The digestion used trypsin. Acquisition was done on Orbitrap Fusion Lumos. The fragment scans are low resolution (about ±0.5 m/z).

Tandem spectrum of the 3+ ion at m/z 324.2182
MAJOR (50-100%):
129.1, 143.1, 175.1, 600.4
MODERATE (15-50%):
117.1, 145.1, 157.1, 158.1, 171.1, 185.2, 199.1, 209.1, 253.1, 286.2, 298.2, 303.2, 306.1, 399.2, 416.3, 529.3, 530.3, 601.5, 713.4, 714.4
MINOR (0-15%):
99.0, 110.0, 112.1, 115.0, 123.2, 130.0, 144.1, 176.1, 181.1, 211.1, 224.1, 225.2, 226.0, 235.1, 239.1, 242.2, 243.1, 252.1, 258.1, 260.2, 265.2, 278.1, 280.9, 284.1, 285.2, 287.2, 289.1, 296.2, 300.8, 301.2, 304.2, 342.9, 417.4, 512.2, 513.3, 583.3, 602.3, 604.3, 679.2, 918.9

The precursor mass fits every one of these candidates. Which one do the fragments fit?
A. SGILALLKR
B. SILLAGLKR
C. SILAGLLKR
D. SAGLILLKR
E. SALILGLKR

Chosen: A (SGILALLKR). Match counts for b and y ions: 12 for A, 5 for B, 7 for C, 7 for D and 5 for E.

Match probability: 0.99
Ions assigned:
175.1  y1
303.2  y2
416.3  y3
209.1  y3^2
529.3  y4
265.2  y4^2
600.4  y5
300.8  y5^2
713.4  y6
145.1  b2
258.1  b3
278.1  b6^2
157.1  y1-H2O
286.2  y2-NH3
117.1  a2
399.2  y3-NH3 or b8^2
417.4  y3 iso1
530.3  y4 iso1
601.5  y5 iso1